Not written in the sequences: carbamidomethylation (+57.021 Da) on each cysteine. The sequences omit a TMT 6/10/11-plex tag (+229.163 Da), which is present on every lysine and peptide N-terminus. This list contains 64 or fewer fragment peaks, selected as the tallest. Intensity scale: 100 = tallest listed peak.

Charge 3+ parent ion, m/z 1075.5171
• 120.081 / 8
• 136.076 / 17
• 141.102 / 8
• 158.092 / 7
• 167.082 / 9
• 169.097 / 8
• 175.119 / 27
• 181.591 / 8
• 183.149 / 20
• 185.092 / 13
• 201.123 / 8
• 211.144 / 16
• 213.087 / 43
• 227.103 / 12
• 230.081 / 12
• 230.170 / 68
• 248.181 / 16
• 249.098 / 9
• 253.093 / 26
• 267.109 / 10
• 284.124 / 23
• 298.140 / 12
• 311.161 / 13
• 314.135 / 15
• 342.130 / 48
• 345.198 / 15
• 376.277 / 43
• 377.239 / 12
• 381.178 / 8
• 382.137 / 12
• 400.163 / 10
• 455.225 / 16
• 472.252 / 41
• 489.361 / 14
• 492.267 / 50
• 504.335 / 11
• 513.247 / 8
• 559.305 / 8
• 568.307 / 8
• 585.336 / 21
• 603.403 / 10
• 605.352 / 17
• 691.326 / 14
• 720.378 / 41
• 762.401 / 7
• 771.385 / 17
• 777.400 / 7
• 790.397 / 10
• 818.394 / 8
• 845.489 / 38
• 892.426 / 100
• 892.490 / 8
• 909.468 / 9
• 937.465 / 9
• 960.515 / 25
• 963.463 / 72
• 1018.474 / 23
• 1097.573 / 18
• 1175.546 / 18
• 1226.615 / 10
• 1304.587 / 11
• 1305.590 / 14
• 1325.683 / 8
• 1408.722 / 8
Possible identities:
1. FDLDGDAPDEIATYM[Oxidation]VEHDFILPAER, probability 99%
PTMs: oxidation on M15
Elemental formula: C141[13C]4H215N32[15N]O48S
Theoretical neutral mass: 3223.5223 Da
Share of listed intensity explained: 76%
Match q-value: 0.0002
Fragment matches:
892.426  b6+
963.463  b7+
230.170  whole tag
492.267  b2+
342.130  PDE internal
213.087  PD internal
472.252  y4+
720.378  b4+
845.489  y7+
175.119  y1+
253.093  HD internal
960.515  y8+
284.124  DAP internal
585.336  y5+
183.149  LP-CO internal
1175.546  b9+
1097.573  y9+
136.076  immonium Y
605.352  b3+
455.225  y4-NH3+
211.144  LP internal
1305.590  b10+ 13C
185.092  PD-CO internal
377.239  b1+
382.137  EHD internal
298.140  PAE internal
1304.587  b10+
1226.615  y10+
400.163  HDF internal
267.109  EH internal
249.098  EH-H2O internal
169.097  AP internal
141.102  AP-CO internal
1325.683  y11+
1408.722  y12-CH4SO+
120.081  immonium F
818.394  y13++
513.247  HDFI internal
568.307  y5-NH3+
158.092  y1-NH3+
777.400  b5+

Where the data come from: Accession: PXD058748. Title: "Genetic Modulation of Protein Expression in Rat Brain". Sampled organism(s): Rattus norvegicus. Experimental condition: material: whole brain. Peptides were produced with trypsin as the protease. For these measurements the instrument was Orbitrap Fusion and fragmentation was done by HCD.